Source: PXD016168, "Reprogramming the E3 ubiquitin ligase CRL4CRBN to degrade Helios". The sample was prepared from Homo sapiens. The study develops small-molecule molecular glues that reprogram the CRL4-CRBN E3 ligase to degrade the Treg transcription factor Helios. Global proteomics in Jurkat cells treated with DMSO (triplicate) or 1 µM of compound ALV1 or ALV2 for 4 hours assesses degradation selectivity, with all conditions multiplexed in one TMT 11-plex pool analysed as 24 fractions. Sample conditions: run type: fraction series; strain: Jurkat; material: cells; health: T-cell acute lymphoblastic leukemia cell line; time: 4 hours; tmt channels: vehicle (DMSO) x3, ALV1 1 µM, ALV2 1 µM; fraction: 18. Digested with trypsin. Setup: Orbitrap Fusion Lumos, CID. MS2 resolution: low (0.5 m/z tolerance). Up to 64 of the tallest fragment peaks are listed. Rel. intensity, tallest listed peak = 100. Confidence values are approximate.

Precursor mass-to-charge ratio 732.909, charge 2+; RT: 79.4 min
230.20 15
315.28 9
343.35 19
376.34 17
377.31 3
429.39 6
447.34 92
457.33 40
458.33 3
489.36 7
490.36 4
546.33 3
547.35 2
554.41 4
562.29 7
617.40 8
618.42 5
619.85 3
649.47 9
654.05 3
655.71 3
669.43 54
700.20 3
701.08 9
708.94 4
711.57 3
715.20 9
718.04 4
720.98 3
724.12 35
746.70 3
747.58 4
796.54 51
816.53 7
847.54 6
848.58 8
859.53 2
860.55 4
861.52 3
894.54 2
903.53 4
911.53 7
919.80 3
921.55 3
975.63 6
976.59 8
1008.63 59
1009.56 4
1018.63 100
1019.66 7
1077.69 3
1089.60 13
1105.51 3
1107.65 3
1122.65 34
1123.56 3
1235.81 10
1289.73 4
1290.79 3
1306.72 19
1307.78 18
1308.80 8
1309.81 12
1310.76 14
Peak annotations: [(1018.63, "b7"), (447.34, "y2"), (1008.63, "y7"), (669.43, "b4"), (796.54, "y5"), (457.33, "b2"), (724.12, "p-H2O++"), (1122.65, "y8"), (343.35, "b1"), (376.34, "y1"), (1089.60, "b8"), (649.47, "y4"), (315.28, "a1"), (816.53, "b5"), (911.53, "y6"), (1019.66, "b7 13C"), (903.53, "b6"), (554.41, "b3"), (1009.56, "y7 13C"), (1123.56, "y8 13C"), (377.31, "y1 13C"), (458.33, "b2 13C"), (894.54, "y6-NH3")]
Assignment: (+229.16)-LNPDFSDAK(+229.16), probability 0.99
Molecular formula: C60[13C]8H107N13[15N]2O20
Calculated mass: 1463.8026 Da
Intensity explained: 70%
Protein match: Protein arginine N-methyltransferase 9 (PRMT9, Q6P2P2)
Residues: 130-138
Taxon: Homo sapiens
Precursor neutral mass: 1463.803 Da
Order not fixed by the main ion series: none